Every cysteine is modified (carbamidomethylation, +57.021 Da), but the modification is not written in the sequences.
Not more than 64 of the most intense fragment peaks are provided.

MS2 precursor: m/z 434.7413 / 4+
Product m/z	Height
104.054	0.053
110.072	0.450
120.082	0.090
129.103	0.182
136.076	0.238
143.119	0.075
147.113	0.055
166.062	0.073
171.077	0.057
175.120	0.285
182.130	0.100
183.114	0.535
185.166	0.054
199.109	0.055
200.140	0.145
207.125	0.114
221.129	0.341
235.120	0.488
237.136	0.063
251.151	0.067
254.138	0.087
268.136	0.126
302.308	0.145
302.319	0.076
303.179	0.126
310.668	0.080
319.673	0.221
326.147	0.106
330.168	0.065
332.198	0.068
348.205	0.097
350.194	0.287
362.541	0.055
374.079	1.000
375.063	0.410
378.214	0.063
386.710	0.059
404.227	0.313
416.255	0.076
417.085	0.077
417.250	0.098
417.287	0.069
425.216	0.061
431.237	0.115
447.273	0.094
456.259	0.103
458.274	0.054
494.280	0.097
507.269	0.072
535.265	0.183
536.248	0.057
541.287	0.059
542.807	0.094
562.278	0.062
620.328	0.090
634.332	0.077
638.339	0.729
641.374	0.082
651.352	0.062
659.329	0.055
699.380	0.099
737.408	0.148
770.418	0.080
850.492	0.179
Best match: QVSTHVPHLVPHTQR
Probability correct: 0.99
Modifications: none
Formula: C76H122N26O21
Mass error: +4.8 ppm
Intensity explained: 39%
Bonds covered: 9 of 14
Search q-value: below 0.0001
Source protein: Polyadenylate-binding protein (PABPC1L, E1BNB4)
Taxon: Bos taurus
Measured neutral mass: 1734.936 Da
Stretches of unproven order: Q1-V6
What each peak is:
175.120  y1 +R
303.179  y2 +Q
404.227  y3 +T
541.287  y4 +H
638.339  y5 +P
319.673  y5 2+
737.408  y6 +V
850.492  y7 +L
494.280  y8 2+ +H
542.807  y9 2+ +P
620.328  y5-H2O
310.668  y5-H2O 2+
535.265  b5-H2O
536.248  b5-NH3
268.136  b5-H2O 2+
634.332  b6-H2O
200.140  a2
326.147  internal-STH
348.205  internal-PHL
425.216  internal-VSTH
447.273  internal-VPHL
110.072  imm(H)

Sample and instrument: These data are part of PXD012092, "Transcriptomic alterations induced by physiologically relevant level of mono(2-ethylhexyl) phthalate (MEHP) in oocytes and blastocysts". The specimen is from Bos taurus. Conditions of this sample: material: in vitro matured oocytes (pool of 200). The sample was digested using trypsin. Spectra from Q Exactive.